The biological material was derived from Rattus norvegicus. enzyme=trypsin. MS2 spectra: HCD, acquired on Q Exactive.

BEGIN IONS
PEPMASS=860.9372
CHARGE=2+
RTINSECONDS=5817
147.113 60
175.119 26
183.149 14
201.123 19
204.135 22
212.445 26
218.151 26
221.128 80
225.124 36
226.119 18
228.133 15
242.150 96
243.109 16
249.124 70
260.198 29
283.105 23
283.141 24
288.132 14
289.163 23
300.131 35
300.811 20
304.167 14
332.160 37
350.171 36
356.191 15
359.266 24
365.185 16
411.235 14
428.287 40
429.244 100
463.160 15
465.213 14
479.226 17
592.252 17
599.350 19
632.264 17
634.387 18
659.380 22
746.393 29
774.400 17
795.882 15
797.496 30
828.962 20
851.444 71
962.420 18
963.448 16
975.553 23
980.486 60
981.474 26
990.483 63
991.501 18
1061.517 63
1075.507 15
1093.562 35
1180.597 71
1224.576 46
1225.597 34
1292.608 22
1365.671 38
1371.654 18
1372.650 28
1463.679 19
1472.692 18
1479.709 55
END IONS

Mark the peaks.
y1 (147.113); b2-17 (225.124); b2 (242.150); y2 (260.198); int(QNG) (300.131); b3 (356.191); y3 (359.266); y5 (634.387); y14-17(2+) (795.882); y7 (851.444); y8-17 (963.448); y8 (980.486); y9 (1093.562); y10 (1180.597); y12 (1365.671); y13 (1479.709)

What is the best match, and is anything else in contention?
IQNGQSLEGC(cam)FQVIK (99%)

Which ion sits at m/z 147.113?
m/z 147.113 is assigned as y1, that is, the last residue (K), charge 1+.

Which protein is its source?
Ubiquitin-like modifier activating enzyme 6 (Uba6, A0ABK0LTY5), residues 937 to 951.

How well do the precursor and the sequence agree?
The deviation from the calculated m/z of 860.9380 is -0.9 ppm.

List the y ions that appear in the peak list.
y1, y2, y3, y5, y7, y8, y9, y10, y12 and y13.